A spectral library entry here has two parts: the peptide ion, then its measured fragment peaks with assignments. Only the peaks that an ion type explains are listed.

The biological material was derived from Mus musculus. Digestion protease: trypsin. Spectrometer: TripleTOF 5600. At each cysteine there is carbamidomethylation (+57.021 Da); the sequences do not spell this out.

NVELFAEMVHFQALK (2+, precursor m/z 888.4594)
102.056,14 imm. E
110.070,24 imm. H
120.080,51 imm. F
186.124,65 a2
197.092,28 b2-17
214.118,100 b2
326.138,36 b3-17
343.158,94 b3
348.154,16 FAE internal
442.260,24 y4-17
456.239,22 b4
459.285,24 y4
606.351,16 y5
743.433,22 y6
786.363,16 b7-17
842.489,24 y7
973.540,18 y8
1102.589,30 y9
1170.567,14 b10
1173.612,55 y10
1320.673,41 y11
1433.768,24 y12
1445.707,19 b12
Conf.: 99%